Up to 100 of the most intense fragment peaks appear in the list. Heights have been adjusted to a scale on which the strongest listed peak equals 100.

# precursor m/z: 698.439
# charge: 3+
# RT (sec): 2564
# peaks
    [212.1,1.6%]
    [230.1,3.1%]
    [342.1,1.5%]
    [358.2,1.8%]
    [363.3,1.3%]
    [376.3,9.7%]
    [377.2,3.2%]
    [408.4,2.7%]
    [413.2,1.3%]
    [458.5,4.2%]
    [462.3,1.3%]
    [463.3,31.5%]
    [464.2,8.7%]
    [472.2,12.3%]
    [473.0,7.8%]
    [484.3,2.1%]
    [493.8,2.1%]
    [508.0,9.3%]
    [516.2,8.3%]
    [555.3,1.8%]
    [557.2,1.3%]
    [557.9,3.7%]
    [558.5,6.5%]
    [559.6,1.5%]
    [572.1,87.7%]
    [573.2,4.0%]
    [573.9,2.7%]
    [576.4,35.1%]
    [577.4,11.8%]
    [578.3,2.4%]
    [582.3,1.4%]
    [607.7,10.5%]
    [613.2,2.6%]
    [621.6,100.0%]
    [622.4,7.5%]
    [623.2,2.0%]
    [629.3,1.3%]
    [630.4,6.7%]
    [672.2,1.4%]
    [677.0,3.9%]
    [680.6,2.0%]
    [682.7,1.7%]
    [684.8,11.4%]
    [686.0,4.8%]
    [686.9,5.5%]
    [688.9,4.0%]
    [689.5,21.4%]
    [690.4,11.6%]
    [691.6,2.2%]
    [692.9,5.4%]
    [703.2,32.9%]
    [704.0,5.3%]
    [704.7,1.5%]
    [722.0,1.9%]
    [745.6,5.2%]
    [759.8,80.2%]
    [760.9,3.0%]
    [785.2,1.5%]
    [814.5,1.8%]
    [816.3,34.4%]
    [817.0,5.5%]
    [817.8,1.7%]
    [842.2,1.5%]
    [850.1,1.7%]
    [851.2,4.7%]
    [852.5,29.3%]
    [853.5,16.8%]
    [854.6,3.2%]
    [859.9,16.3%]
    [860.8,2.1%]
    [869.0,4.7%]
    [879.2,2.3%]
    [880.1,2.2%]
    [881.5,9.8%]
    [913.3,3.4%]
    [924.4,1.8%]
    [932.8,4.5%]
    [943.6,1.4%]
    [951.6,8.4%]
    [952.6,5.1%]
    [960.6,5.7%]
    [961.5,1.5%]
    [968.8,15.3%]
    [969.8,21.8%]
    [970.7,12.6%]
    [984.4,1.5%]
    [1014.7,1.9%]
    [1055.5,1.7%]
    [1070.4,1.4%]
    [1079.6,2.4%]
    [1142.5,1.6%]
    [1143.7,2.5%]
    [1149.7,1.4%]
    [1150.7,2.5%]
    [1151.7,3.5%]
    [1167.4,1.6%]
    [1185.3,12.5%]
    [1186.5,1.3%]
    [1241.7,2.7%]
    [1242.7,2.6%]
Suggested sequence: (+229.16)-QK(+229.16)VEAQVYILSK(+229.16) (99%)
Mods: a TMT 6/10/11-plex tag on the N-terminus, a TMT 6/10/11-plex tag on K2 and a TMT 6/10/11-plex tag on K12 | Calculated mass: 2092.2865 Da | Intensity explained: 66% | Bond coverage: 8 of 11 | Protein match: Elongation factor Tu, mitochondrial (Tufm, Q8BFR5) | Residues: 350-361
Ions assigned:
376.3 y1
463.3 y2
576.4 y3
689.5 y4
852.5 y5
951.6 y6
1079.6 y7
1150.7 y8
472.2 b4++
508.0 b5++
572.1 b6++
1241.7 b7
621.6 b7++
703.2 b8++
759.8 b9++
816.3 b10++
859.9 b11++ or y11-H2O++
377.2 y1 isotope
464.2 y2 isotope
577.4 y3 isotope
690.4 y4 isotope
853.5 y5 isotope
952.6 y6 isotope
1242.7 b7 isotope

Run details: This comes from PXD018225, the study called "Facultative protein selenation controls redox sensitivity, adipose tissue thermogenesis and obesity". The sample was sourced from Mus musculus. Protease: trypsin. Tandem mass spectra were obtained on LTQ Orbitrap Velos by means of CID fragmentation. Low-resolution MS/MS; allow 0.5 m/z on fragment masses.